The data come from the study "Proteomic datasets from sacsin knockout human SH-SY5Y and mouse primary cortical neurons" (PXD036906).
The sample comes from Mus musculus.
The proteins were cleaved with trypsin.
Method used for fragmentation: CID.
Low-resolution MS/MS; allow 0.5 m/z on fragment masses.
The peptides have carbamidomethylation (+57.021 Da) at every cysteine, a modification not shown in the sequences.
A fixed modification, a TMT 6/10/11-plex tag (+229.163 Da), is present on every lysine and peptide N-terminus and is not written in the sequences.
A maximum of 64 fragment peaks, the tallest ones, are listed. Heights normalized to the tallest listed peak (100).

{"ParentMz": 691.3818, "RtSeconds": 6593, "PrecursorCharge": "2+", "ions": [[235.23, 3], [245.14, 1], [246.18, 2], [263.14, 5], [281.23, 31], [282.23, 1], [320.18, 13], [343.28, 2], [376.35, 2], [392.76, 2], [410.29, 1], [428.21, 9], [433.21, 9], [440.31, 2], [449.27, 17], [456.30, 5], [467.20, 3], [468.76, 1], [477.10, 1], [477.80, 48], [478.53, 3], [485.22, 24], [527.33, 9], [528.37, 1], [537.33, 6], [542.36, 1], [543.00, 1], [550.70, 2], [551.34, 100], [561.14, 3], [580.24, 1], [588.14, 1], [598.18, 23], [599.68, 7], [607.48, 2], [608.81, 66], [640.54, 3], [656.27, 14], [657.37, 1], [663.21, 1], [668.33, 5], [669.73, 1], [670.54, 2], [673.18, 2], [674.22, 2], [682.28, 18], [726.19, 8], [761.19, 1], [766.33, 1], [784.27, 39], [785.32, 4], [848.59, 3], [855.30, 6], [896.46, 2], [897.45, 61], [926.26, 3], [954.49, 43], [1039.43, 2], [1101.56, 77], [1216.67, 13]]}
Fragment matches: 281.23 = y_2, 485.22 = y_4, 598.18 = y_5, 726.19 = y_6, 855.30 = y_7, 926.26 = y_8, 1039.43 = y_9, 343.28 = b_1, 456.30 = b_2, 527.33 = b_3, 656.27 = b_4, 784.27 = b_5, 897.45 = b_6, 954.49 = b_7, 1101.56 = b_8, 1216.67 = b_9, 263.14 = y_2-H2O, 467.20 = y_4-H2O, 428.21 = a_2 or y_3, 682.28 = precursor-H2O^2, 528.37 = b_3 13C, 657.37 = b_4 13C, 785.32 = b_5 13C
Best hit: LLAEQLGFDF [99%]
Modifications: only the fixed ones | Molecular formula: C63[13C]4H101N12[15N]O18 | Theoretical neutral mass: 1380.7492 Da | Mass error: -0.1 ppm | Share of listed intensity explained: 56% | Backbone bonds with an ion: 9 of 9 | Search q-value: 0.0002 | Organism: Mus musculus | Measured neutral mass: 1380.749 Da | Termini: one end was not made by the enzyme | Stretches of unproven order: none